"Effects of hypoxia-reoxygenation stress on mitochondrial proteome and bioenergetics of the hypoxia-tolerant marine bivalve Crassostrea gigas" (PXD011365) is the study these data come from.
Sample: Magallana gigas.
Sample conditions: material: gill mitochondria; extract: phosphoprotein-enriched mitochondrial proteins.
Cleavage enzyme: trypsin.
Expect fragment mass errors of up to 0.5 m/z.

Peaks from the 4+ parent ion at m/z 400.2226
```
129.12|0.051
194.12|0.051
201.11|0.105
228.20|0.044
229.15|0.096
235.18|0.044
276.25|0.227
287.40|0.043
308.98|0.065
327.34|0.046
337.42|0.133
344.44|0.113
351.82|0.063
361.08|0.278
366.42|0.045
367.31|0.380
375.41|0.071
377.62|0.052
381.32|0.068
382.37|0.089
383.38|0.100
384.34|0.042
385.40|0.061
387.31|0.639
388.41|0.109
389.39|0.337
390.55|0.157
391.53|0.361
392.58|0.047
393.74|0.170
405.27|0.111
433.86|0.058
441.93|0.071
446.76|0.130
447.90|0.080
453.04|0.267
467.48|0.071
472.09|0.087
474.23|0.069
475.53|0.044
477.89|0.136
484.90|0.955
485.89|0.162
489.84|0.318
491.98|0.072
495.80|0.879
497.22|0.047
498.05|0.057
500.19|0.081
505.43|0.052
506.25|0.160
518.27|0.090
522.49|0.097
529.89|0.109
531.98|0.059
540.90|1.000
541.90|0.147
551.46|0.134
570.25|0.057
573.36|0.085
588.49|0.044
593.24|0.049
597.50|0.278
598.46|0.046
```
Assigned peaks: 276.25 y2, 337.42 b9(3+), 361.08 b10(3+), 405.27 y3, 477.89 y8(2+), 495.80 y13(3+), 497.22 b5, 500.19 y4-H2O, 505.43 b9(2+), 518.27 y4, 540.90 b10(2+), 551.46 y9(2+), 597.50 b11(2+)
Proposed peptides:
1. IKTGPFIHDAIETR	high
Molecular formula: C72H116N20O21
Mass error: -0.7 ppm
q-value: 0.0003
Order taken from the database: K2-P5, I7-D9, T13-R14